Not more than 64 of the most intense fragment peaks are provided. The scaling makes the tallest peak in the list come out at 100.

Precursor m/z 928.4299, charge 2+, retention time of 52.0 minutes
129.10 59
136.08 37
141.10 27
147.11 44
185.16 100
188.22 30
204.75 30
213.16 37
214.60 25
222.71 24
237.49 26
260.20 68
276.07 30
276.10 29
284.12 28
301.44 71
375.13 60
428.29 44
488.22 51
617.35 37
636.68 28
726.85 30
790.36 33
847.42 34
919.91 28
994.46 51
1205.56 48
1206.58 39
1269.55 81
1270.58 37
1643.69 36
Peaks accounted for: y1+ +K at 147.11, y2+ +L at 260.20, y5+ +EDI at 617.35, y8+ +M[Oxidation]TE at 994.46, y10+ +M[Oxidation]Q at 1269.55, y13+ +DC[Carbamidomethyl]V at 1643.69, b2+ +IV at 213.16, b4+ +DC[Carbamidomethyl] at 488.22, y1-H2O+ at 129.10, y10-CH4SO+ at 1205.56, a2+ at 185.16, precursor-NH3++ at 919.91, int M[Oxidation]Q at 276.10, int VDC[Carbamidomethyl] at 375.13
Top hit: IVDC[Carbamidomethyl]VM[Oxidation]QM[Oxidation]TEEDILK (0.99)
PTMs: carbamidomethylation on C4, oxidation on M6 and oxidation on M8; Chemical formula: C76H130N18O29S3; Calculated mass: 1854.8413 Da; Precursor mass error: +2.1 ppm; From protein: Uncharacterized protein ces2b (ces2b, A0A8M9PZ17); Measured neutral mass: 1854.845 Da; Order not shown by the fragments: I1-V2, D3-C4, M6-Q7, M8-E10, E11-I13

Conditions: Sample source (organism): Danio rerio. Experimental condition: material: gastrointestinal tract. Enzyme: trypsin. Fragment spectra were generated by HCD and measured on Q Exactive HF.